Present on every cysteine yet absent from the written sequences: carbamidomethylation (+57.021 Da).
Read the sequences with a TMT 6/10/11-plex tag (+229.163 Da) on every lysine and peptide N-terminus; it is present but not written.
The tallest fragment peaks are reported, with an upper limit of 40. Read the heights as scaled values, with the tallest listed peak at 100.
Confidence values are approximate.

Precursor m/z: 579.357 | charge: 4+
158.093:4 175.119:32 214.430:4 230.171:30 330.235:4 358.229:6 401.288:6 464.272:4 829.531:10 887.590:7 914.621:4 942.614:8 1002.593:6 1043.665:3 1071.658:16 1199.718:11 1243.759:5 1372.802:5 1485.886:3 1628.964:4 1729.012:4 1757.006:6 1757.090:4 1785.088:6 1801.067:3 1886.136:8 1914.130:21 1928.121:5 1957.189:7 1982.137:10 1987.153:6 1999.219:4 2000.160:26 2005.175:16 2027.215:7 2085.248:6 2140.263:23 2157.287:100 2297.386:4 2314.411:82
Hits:
  QNKLEQVEKELLR, confident
PTMs: only the fixed ones | Elemental formula: C94[13C]12H183N24[15N]3O29 | Theoretical neutral mass: 2313.3989 Da | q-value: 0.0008 | Observed mass: 2313.399 Da | Order not shown by the fragments: N2-K3, V7-E8
Marked peaks: y1-17 (158.093); y1 (175.119); intact tag (230.171); a1 (330.235); b1 (358.229); y3 (401.288); b3 (829.531); y5 (887.590); a4 (914.621); b4 (942.614); a5 (1043.665); b5 (1071.658); b6 (1199.718); y8 (1243.759); y9 (1372.802); y10 (1485.886); a9 (1757.090); b9 (1785.088); a10 (1886.136); b10 (1914.130); y12 (1957.189); a11 (1999.219); b11 (2027.215); p (2314.411)

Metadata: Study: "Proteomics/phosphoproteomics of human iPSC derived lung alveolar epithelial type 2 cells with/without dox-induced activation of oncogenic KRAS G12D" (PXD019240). The sample is from Homo sapiens. The peptides come from proteins digested with trypsin. Spectra were acquired on Q Exactive HF-X. Note that fragments of known charge are reported as if singly charged.